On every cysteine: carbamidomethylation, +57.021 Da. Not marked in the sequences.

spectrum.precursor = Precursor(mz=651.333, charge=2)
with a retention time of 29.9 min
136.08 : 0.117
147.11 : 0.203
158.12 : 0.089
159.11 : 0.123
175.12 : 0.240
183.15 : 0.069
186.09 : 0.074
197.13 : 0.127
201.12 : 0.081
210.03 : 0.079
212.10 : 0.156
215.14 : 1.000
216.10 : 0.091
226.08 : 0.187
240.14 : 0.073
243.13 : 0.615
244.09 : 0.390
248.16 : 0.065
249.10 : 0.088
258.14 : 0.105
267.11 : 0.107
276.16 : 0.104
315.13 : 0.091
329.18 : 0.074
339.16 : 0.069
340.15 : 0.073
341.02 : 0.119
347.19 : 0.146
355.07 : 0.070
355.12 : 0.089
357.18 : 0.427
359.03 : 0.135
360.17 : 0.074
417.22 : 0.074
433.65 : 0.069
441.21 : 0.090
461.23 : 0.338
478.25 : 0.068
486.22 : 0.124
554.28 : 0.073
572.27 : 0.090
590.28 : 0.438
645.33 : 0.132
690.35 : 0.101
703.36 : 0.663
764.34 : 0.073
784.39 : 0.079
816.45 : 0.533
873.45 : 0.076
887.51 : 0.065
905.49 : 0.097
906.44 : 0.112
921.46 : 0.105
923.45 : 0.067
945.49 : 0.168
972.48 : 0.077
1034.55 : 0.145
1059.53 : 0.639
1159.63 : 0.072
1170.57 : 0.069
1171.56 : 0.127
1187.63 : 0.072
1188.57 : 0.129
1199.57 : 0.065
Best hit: LENELLENAEK
P(correct): 0.99
Competing matches: nothing close
Modified residues: none | Backbone bonds with an ion: 10 of 10 | From protein: Ninein (NIN, Q8N4C6) | Protein positions: 483-493 | Organism: Homo sapiens | Precursor neutral mass: 1300.651 Da
Peaks accounted for:
215.14: a2
703.36: y6
1059.53: y9
243.13: b2
816.45: y7
590.28: y5
357.18: b3
244.09: EN internal
461.23: y4
147.11: y1
226.08: EN-18 internal
945.49: y8
347.19: y3
1188.57: y10
1171.56: y10-17
486.22: b4
258.14: y2-18
276.16: y2
216.10: EN-28 internal
315.13: ENA internal
572.27: y5-18
329.18: a3
186.09: NA internal
340.15: b3-17
339.16: b3-18
1170.57: y10-18

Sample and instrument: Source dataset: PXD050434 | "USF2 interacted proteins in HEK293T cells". The sample is from Homo sapiens. Experimental condition: strain: HEK293T; material: cells; genotype: overexpression of GFP-USF2; treatment: GFP-Trap pull-down (bait GFP-USF2); extract: GFP-Trap eluate. The digest was prepared with trypsin. Fragmentation: HCD; instrument: Orbitrap Exploris 240.